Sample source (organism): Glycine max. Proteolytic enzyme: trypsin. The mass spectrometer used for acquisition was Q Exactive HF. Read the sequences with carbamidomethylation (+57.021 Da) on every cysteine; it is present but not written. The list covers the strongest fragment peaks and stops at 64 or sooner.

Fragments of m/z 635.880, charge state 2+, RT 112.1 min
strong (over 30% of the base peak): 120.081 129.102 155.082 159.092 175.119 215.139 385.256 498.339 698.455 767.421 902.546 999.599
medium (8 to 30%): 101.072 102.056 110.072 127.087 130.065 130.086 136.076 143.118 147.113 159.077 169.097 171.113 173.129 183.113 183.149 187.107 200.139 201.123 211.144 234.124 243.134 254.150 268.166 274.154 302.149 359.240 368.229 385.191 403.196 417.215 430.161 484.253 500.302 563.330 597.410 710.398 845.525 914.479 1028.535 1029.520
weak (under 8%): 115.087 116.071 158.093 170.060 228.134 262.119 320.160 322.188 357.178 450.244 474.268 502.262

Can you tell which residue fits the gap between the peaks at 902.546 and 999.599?
Observed difference: 97.053. Matching residue: proline (P). Residue mass: 97.053.

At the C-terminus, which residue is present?
R, arginine.

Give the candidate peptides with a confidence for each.
1. ASLPGFTVLPLR [0.99]

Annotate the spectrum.
Imm-F (120.081), PG-CO internal (127.087), PG internal (155.082), y1-NH3+ (158.093), b2+ (159.077), SL-CO internal (173.129), y1+ (175.119), SL-H2O internal (183.113), LP-CO internal (183.149), SL internal (201.123), LP internal (211.144), b3-H2O+ (254.150), LPG internal (268.166), PGF internal (302.149), y3-NH3+ (368.229), y3+ (385.256), PGFT internal (403.196), y4+ (498.339), y9++ (500.302), PGFTV internal (502.262), y5+ (597.410), y6+ (698.455), y7+ (845.525), y8+ (902.546), y9+ (999.599)

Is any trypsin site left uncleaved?
No site was missed.

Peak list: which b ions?
b2.

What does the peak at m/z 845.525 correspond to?
Assignment for m/z 845.525: y7+, i.e. the last 7 residues (FTVLPLR), charge 1+.